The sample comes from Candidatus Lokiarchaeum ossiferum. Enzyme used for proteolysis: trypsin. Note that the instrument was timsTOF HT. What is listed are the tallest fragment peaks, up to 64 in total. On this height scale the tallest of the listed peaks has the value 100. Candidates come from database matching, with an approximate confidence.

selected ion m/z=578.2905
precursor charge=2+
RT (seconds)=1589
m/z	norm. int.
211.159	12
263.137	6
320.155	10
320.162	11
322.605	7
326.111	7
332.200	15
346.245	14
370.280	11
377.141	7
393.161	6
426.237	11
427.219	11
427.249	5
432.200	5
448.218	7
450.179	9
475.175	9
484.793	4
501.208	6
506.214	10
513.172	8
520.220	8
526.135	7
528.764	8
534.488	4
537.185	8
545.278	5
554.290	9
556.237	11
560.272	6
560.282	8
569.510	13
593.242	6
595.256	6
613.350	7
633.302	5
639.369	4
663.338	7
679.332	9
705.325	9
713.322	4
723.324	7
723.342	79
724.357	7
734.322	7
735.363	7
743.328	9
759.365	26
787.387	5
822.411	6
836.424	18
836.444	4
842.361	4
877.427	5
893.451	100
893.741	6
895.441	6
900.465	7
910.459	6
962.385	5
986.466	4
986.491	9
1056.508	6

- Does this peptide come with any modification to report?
  The answer is no.

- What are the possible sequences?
  VYGIYNNQGK [99%]

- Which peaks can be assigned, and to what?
  263.137  b2
320.162  b3
448.218  internal-GIYN
520.220  internal-YNNQ
528.764  y9²⁺
560.282  y5
723.342  y6
836.424  y7
893.451  y8
1056.508  y9

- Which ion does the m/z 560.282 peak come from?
  The ion at m/z 560.282 is y5, corresponding to the last 5 residues (NNQGK), charge 1+.

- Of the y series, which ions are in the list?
  y5, y6, y7, y8 and y9.

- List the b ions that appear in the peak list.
  b2 and b3.